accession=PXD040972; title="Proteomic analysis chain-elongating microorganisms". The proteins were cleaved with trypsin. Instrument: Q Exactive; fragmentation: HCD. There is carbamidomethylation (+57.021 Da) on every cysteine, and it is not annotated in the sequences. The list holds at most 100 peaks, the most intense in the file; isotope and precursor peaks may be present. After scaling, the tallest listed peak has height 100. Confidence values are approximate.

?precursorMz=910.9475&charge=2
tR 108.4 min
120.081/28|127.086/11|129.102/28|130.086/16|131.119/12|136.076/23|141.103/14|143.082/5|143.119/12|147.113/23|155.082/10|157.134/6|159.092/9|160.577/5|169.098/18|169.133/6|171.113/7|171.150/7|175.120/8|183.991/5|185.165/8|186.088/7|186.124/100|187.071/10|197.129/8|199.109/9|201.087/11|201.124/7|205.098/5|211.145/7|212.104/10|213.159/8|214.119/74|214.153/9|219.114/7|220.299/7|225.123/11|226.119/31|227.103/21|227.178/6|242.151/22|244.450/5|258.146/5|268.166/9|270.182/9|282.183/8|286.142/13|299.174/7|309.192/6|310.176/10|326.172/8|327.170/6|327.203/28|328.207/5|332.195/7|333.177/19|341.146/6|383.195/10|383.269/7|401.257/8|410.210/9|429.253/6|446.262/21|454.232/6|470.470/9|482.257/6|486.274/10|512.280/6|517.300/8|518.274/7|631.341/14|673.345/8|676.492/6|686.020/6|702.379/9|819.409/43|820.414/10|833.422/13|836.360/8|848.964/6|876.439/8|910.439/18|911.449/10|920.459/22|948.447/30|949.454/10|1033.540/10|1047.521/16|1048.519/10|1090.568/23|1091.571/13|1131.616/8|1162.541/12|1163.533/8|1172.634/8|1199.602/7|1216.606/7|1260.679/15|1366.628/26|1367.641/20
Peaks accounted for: 147.113 (y1 +K), 333.177 (y3 +GE), 446.262 (y4 +I), 517.300 (y5 +A), 631.341 (y6 +N), 702.379 (y7 +A), 833.422 (y8 +M), 948.447 (y9 +D), 1047.521 (y10 +V), 1162.541 (y11 +D), 1366.628 (y13 +GF), 214.119 (b2 +NV), 327.203 (b3 +L), 512.280 (b5 +QG), 129.102 (y1-H2O), 130.086 (y1-NH3), 258.146 (y2-H2O), 309.192 (b3-H2O), 310.176 (b3-NH3), 186.124 (a2), 242.151 (int(AIG)), 299.174 (int(LQG)), 120.081 (imm(F)), 328.207 (b3 iso1), 949.454 (y9 iso1), 1048.519 (y10 iso1), 1367.641 (y13 iso1)
Candidate: NVLQGFDVDMANAIGEK
Conf.: firm
Modifications: none
Calculated monoisotopic mass: 1819.8774 Da
Error: +1.6 ppm
Matched intensity: 44%
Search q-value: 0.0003
Neutral mass: 1819.880 Da
Residues whose order the peaks leave open: N1-V2, G15-E16